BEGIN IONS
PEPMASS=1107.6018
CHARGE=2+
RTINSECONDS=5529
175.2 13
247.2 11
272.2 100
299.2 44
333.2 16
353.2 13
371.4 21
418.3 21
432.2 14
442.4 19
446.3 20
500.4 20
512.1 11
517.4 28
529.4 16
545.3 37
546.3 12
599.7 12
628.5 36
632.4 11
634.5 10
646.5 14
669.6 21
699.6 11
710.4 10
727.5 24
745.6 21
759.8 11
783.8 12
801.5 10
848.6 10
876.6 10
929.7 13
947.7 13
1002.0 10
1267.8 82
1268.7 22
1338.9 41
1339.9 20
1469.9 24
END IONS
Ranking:
- LGQFVTVMAPTGETIGGLAVPR (prob. 99%)
Mods: none
Formula: C99H164N26O29S
Theoretical neutral mass: 2213.1878 Da
Error: +0.6 ppm
Explained intensity: 78%
Bond coverage: 12 of 21
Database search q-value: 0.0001
Measured neutral mass: 2213.189 Da
Assignments:
- y1, 175.2
- y2, 272.2
- b3, 299.2
- y3, 371.4
- a4, 418.3
- y4, 442.4
- b4, 446.3
- a5, 517.4
- b5, 545.3
- b5 iso1, 546.3
- b6-H2O, 628.5
- y13^2, 634.5
- b6, 646.5
- y7, 669.6
- b7-H2O, 727.5
- b7, 745.6
- a8, 848.6
- b8, 876.6
- b9-H2O, 929.7
- b9, 947.7
- y13, 1267.8
- y13 iso1, 1268.7
- y14, 1338.9
- y14 iso1, 1339.9
- y15, 1469.9

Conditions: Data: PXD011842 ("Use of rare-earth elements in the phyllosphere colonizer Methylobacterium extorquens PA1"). Organism: Methylorubrum extorquens PA1. Sample details: strain: PA1; material: bacterial cells. The enzyme used for digestion was trypsin. MS2 spectra: HCD, acquired on Orbitrap Fusion. MS2 resolution: low (0.5 m/z tolerance).